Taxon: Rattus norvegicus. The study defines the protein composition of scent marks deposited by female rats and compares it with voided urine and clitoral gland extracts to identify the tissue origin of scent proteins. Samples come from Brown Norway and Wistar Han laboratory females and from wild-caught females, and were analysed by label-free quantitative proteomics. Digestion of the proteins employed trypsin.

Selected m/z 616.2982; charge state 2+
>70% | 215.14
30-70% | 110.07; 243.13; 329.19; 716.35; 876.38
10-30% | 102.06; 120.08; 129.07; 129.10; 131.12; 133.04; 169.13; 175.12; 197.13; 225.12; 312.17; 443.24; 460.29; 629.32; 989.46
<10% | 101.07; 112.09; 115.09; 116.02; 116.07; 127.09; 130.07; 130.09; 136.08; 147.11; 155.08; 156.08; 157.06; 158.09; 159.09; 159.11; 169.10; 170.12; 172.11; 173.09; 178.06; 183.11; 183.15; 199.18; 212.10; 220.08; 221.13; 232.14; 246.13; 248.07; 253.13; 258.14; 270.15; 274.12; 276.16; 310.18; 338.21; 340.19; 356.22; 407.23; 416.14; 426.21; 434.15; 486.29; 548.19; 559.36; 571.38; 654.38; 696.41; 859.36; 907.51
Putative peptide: EIIC(cam)SWNPGR, 99%
Share of listed intensity explained: 65%
Bond coverage: 8 of 9
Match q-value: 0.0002
Taxon: Rattus norvegicus
Neutral mass: 1230.582 Da
Stretches of unproven order: E1-I2
Labelled peaks: 215.14 = a2, 876.38 = y7, 716.35 = y6, 329.19 = y3, 243.13 = b2, 989.46 = y8, 175.12 = y1, 312.17 = y3-NH3, 133.04 = imm(C(cam)), 629.32 = y5, 443.24 = y4, 102.06 = a1, 225.12 = b2-H2O, 426.21 = y4-NH3, 274.12 = internal-IC(cam), 159.09 = imm(W), 248.07 = internal-C(cam)S, 338.21 = b3-H2O, 220.08 = internal-C(cam)S-CO, 155.08 = internal-PG, 127.09 = internal-PG-CO, 158.09 = y1-NH3, 112.09 = imm(R-NH3), 859.36 = y7-NH3, 246.13 = internal-IC(cam)-CO, 212.10 = internal-NP, 232.14 = y2, 548.19 = internal-C(cam)SWN, 434.15 = internal-C(cam)SW, 356.22 = b3, 416.14 = internal-C(cam)SW-H2O